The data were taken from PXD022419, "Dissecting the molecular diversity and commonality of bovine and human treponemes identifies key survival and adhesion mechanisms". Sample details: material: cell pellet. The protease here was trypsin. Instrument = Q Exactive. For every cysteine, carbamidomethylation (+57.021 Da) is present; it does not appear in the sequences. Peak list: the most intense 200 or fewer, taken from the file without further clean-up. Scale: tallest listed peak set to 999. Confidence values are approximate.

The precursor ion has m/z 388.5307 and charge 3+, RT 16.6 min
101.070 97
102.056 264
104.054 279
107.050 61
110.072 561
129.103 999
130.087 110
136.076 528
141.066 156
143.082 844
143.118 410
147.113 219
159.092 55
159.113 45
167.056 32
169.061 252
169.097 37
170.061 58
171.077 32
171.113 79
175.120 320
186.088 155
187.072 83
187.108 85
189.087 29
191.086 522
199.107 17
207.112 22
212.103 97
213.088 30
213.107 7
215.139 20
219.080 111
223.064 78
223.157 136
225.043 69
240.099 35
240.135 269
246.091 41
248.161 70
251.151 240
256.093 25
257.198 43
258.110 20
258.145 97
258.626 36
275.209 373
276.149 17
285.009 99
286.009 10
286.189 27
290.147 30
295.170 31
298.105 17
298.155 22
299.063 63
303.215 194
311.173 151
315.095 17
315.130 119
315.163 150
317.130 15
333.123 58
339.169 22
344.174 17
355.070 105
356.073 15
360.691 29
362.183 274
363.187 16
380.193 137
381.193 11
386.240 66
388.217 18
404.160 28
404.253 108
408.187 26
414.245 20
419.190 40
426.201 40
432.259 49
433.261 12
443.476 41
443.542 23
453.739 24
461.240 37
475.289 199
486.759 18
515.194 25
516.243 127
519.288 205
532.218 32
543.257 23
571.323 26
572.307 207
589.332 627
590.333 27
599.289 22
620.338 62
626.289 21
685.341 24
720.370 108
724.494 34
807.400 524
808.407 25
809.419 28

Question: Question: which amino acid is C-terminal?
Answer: Lysine, symbol K.

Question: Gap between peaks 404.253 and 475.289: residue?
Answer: With a residue mass of 71.037, alanine (A) matches the gap of 71.036.

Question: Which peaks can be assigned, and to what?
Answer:
- y_1 +K, 147.113
- y_2 +K, 275.209
- y_3 +E, 404.253
- y_4 +A, 475.289
- y_5 +N, 589.332
- y_5++, 295.170
- y_6 +M, 720.370
- y_6++, 360.691
- y_7 +S, 807.400
- y_8++ +V, 453.739
- b_2 +EG, 187.072
- b_3 +A, 258.110
- y_1-H2O, 129.103
- y_1-NH3, 130.087
- y_2-H2O, 257.198
- y_3-H2O, 386.240
- y_5-H2O, 571.323
- y_5-NH3, 572.307
- b_2-H2O, 169.061
- b_3-H2O, 240.099
- b_4-H2O, 339.169
- b_5-H2O, 426.201
- a_1, 102.056
- internal AVS-H2O, 240.135
- internal AVS, 258.145
- internal NAE, 315.130
- internal MNA, 317.130
- internal SMN, 333.123
- internal SMNA, 404.160
- immonium M, 104.054
- y_5 13C, 590.333
- y_7 13C, 808.407

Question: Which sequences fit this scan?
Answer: EGAVSMNAEKK (0.99)
Apparently also in the isolation window: HLEYTSEKR/3 at m/z 388.20, with y_1 175.120, b_2 251.151, y_2 303.215, b_3 380.193, y_3 432.259, y_4 519.288, b_4 543.257, y_5 620.338